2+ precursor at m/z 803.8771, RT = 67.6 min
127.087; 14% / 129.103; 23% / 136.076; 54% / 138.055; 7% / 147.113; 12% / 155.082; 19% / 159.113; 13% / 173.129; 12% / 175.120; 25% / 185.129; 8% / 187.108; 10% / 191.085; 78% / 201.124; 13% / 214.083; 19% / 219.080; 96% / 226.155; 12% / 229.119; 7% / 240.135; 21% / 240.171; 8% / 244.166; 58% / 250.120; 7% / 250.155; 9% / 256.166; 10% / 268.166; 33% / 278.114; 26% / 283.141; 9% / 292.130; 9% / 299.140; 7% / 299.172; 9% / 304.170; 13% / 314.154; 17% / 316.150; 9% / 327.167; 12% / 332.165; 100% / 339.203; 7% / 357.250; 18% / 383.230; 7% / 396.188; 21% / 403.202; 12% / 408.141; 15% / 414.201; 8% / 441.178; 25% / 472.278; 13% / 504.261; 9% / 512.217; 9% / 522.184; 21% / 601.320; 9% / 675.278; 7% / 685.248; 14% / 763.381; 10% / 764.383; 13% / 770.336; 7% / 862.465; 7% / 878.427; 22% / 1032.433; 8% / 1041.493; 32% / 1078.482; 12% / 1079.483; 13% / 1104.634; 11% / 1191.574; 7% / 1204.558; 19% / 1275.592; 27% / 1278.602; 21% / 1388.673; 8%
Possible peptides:
* M(ox)ALAYYNYEDLPK [0.99]
Modifications: oxidation on M1 | Calculated mass: 1605.7385 Da | Precursor error: +0.7 ppm | Matched intensity: 70% | Precursor neutral mass: 1605.740 Da | Residues the ladder does not order: M1-A2
Fragment ions: y1-H2O = 129.103, imm. Y = 136.076, y1 = 147.113, b2-CH4SO = 155.082, int(AL) = 185.129, a2 = 191.085, int(DL-CO) = 201.124, b2 = 219.080, y2-H2O = 226.155, int(DL) = 229.119, y2 = 244.166, int(YN-CO) = 250.120, int(ALA) = 256.166, b3-CH4SO = 268.166, int(YN) = 278.114, a3 = 304.170, b3-H2O = 314.154, b3 = 332.165, b4-CH4SO = 339.203, y3 = 357.250, b4 = 403.202, int(YED) = 408.141, int(YYN) = 441.178, y4 = 472.278, int(AYYN) = 512.217, int(NYED) = 522.184, y5 = 601.320, y6 = 764.383, y7 = 878.427, y8 = 1041.493, y9 = 1204.558, y10 = 1275.592, y11 = 1388.673

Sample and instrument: Species: Homo sapiens. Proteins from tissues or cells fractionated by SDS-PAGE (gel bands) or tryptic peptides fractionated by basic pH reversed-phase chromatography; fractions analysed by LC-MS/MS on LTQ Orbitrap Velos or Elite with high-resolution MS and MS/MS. Experimental condition: clinical group: histologically normal; time: fetal; material: liver; extract: basic reversed-phase peptide fractionation; method: basic reversed-phase fractionation, LTQ Orbitrap Elite; fraction: 12. Acquired with HCD fragmentation.